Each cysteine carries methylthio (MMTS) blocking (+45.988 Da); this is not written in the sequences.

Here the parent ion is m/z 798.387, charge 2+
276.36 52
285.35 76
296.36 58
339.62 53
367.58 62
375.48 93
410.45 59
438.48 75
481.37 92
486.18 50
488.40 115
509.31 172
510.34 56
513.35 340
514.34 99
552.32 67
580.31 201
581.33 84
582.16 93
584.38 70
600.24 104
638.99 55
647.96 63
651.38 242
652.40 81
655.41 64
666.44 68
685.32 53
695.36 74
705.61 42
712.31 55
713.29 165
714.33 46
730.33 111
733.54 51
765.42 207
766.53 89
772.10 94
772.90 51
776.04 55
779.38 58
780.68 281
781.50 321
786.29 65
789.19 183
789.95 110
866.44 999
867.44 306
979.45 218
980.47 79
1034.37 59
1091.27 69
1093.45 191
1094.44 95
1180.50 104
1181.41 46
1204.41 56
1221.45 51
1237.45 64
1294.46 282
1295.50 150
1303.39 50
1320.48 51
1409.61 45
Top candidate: WDGGSNITNYLVEK - secure
PTMs: none | Molecular formula: C71H106N18O24 | Explained intensity: 58% | Cleavages seen: 11 of 13 | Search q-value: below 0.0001 | Source protein: non-specific serine/threonine protein kinase (BEMITA_LOCUS13833, A0A9P0AP93) | Residues: 7565-7578 | Neutral mass: 1594.759 Da | Order not fixed by the main ion series: E13-K14
Peak annotations: y2 276.36; y3 375.48; y8-H2O 2+ 481.37; y4 488.40; b6-NH3 600.24; y12 2+ 647.96; y5 651.38; y5 iso1 652.40; y13 2+ 705.61; b7-H2O 712.31; b7-NH3 713.29; b7-NH3 iso1 714.33; b7 730.33; y6 765.42; y6 iso1 766.53; p-H2O 2+ 789.19; y7 866.44; y7 iso1 867.44; y8 979.45; y8 iso1 980.47; y9 1093.45; y9 iso1 1094.44; y10 1180.50; y10 iso1 1181.41; b11-NH3 1204.41; b11 1221.45; y12 1294.46; y12 iso1 1295.50; b12 1320.48; y13 1409.61

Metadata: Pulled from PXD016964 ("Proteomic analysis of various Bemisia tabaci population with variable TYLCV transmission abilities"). The sample is from Bemisia tabaci. Cleaved with trypsin. The spectra were recorded on LTQ Orbitrap Velos. Low-resolution MS/MS; allow 0.5 m/z on fragment masses.